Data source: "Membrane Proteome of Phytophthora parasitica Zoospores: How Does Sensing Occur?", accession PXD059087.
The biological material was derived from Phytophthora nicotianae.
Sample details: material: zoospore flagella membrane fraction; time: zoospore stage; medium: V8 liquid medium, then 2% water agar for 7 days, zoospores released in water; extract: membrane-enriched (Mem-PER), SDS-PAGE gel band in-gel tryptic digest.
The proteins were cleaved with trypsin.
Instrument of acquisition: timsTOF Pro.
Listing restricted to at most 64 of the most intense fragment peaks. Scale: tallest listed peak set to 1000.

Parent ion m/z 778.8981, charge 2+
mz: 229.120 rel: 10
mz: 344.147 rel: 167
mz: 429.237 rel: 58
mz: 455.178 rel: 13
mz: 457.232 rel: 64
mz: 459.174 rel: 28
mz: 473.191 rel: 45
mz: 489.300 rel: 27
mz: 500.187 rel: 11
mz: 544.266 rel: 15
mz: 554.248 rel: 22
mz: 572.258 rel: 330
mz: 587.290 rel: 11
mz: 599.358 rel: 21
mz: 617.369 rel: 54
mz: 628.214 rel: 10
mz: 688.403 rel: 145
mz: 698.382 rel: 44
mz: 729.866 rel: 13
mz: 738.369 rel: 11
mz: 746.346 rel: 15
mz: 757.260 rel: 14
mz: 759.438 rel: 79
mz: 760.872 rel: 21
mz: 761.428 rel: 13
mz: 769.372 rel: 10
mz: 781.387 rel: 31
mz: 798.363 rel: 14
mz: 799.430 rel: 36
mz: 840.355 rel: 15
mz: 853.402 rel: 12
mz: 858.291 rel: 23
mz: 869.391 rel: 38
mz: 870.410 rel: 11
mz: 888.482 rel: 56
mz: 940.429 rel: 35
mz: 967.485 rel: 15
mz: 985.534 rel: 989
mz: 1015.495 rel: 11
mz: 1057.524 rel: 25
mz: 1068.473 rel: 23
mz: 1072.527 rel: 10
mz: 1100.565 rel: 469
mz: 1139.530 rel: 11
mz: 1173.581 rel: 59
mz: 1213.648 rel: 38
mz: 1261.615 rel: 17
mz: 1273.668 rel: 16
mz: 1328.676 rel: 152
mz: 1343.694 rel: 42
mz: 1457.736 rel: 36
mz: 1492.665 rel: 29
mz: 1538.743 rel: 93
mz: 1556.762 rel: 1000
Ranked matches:
- VEDIDPEAAQAGLTK, 99%
PTMs: none | Chemical formula: C66H109N17O26 | Backbone bonds with an ion: 11 of 14 | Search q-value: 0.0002 | Residues whose order the peaks leave open: G12-K15
Identified fragments:
  985.534 y10
  1100.565 y11
  572.258 b5
  344.147 b3
  1328.676 y13
  688.403 y7
  759.438 y8
  457.232 b4
  429.237 a4
  888.482 y9
  617.369 y6
  473.191 int EDID
  1213.648 y12
  869.391 b8
  1457.736 y14
  940.429 b9
  489.300 y5
  554.248 b5-H2O
  599.358 y6-H2O
  544.266 a5
  798.363 b7
  1139.530 b11
  229.120 b2